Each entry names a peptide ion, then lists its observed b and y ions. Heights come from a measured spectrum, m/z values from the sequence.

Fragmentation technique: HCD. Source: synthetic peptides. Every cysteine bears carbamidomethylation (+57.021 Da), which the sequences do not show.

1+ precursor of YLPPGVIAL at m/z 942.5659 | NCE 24
569.366 2 y6
627.350 8 b6
666.419 100 y7
740.434 9 b7
811.471 8 b8

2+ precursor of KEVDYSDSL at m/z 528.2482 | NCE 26
132.102 54 y1
219.134 62 y2
258.145 3 b2
318.155 1 b5++
334.161 5 y3
357.213 21 b3
361.671 2 b6++
419.185 3 b7++
421.193 6 y4
462.701 12 b8++
472.240 19 b4
584.256 3 y5
635.304 36 b5
699.283 2 y6
722.336 23 b6
837.362 100 b7
924.395 83 b8

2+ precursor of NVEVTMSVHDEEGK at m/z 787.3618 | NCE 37
147.113 18 y1
204.134 21 y2
214.119 100 b2
333.177 5 y3
343.161 86 b3
442.230 8 b4
462.219 10 y4
577.246 31 y5
714.305 64 y6
813.374 10 y7
900.406 49 y8
1031.446 21 y9
1132.494 37 y10
1231.562 29 y11
1360.605 10 y12

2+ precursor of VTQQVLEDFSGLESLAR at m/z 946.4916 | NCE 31
175.119 10 y1
201.123 6 b2
246.156 7 y2
329.182 7 b3
359.240 3 y3
446.272 19 y4
457.241 33 b4
556.309 14 b5
575.315 10 y5
669.393 3 b6
688.399 4 y6
745.420 19 y7
798.436 1 b7
832.452 28 y8
979.521 42 y9
1060.531 1 b9
1094.548 54 y10
1223.590 65 y11
1336.674 100 y12
1435.743 36 y13
1563.801 11 y14
1691.860 2 y15

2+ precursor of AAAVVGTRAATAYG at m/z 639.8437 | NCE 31
143.081 25 b2
214.119 84 b3
239.103 71 y2
310.140 4 y3
313.187 71 b4
399.235 4 b9++
411.187 3 y4
412.255 19 b5
434.754 3 b10++
469.277 2 b6
485.277 9 b11++
709.363 3 y7
726.426 7 b8
797.463 5 b9
810.410 13 y8
867.432 99 y9
966.500 100 y10
969.548 22 b11
1040.585 81 b12
1065.569 14 y11
1136.606 7 y12

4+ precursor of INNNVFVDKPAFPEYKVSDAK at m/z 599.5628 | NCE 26
147.113 11 y1
218.150 100 y2
228.134 37 b2
324.190 1 y6++
342.177 4 b3
405.721 22 y7++
420.209 5 y4
451.235 7 y12+++
456.220 5 b4
493.933 6 y13+++
518.769 34 y9++
519.277 27 y5
532.275 3 y14+++
555.289 10 b5
565.298 7 y15+++
592.303 8 y10++
614.321 34 y16+++
626.325 2 b16+++
627.822 2 y11++
647.344 11 y17+++
659.347 3 b17+++
676.348 53 y12++
680.356 3 b12++
685.358 19 y18+++
702.357 4 b6
723.372 58 y19+++
726.700 16 b19+++
740.396 14 y13++
750.379 18 b20+++
761.387 87 y20+++
793.404 4 b14++
797.909 20 y14++
801.425 3 b7
810.436 6 y7
847.443 19 y15++
916.452 2 b8
920.978 68 y16++
939.478 2 y8
970.512 16 y17++
1027.533 9 y18++
1036.531 18 y9
1089.547 1 b19++
1183.599 1 y10
1351.689 5 y12
1359.706 1 b12